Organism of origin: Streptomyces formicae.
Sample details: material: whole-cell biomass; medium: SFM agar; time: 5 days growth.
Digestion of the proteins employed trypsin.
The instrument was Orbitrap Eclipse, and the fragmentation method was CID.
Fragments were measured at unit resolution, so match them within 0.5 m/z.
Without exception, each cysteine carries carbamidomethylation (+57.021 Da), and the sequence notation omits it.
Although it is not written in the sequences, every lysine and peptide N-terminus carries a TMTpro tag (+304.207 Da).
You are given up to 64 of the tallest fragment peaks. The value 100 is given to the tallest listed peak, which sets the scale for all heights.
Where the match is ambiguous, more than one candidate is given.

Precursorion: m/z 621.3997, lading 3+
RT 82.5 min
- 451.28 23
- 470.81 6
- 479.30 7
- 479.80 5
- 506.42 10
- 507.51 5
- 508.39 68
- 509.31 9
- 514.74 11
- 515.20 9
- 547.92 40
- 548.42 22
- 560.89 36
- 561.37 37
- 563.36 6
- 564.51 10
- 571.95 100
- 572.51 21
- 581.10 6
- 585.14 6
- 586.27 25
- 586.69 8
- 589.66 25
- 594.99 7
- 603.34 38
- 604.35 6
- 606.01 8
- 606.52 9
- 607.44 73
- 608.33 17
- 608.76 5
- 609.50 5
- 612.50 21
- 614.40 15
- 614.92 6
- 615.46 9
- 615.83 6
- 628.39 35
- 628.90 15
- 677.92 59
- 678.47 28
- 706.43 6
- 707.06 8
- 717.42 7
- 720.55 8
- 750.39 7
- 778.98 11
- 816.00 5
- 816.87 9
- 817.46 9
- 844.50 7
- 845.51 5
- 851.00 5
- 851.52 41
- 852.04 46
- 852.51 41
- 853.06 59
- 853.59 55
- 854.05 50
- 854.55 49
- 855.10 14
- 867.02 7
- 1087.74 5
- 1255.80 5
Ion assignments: 451.28 [y1] | 508.39 [y2] | 607.44 [y3] | 720.55 [y4] | 844.50 [b5] | 479.30 [b6^2+] | 514.74 [b7^2+] | 571.95 [b8^2+] | 1255.80 [b9] | 628.39 [b9^2+] | 677.92 [b10^2+] | 706.43 [b11^2+] | 817.46 [y5-17] | 614.40 [b3-17] | 603.34 [a3] | 509.31 [y2 isotope] | 608.33 [y3 isotope] | 845.51 [b5 isotope]
Peptide matches:
1. GRLNVLANIVGK (very high)
Matched intensity: 38% | Bond coverage: 7 of 11 | Observed mass: 1861.177 Da | Residues whose order the peaks leave open: G1-V5